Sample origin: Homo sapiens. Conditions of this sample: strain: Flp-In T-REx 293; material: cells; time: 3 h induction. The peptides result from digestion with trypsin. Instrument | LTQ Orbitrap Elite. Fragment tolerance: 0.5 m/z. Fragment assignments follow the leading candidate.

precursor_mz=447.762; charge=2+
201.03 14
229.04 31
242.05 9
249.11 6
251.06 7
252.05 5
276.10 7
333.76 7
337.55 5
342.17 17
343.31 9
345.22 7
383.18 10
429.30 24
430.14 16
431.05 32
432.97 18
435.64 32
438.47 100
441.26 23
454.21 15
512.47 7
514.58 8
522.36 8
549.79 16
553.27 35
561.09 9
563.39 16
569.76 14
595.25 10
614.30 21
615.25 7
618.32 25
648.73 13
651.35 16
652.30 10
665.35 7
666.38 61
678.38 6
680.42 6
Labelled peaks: {"201.03": "a2", "229.04": "b2", "333.76": "y6++", "342.17": "b3", "383.18": "y3", "438.47": "p-H2O++", "441.26": "b4", "454.21": "y4", "553.27": "y5", "666.38": "y6"}
Proposed peptide: VEIVAAMR[+6.0201]
Confidence: 98%
Modifications: a heavy SILAC label on R8
Explained intensity: 45%
Cleavages seen: 4 of 7
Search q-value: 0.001
Protein: Carboxyl-terminal PDZ ligand of neuronal nitric oxide synthase protein (NOS1AP, O75052)
Species: Homo sapiens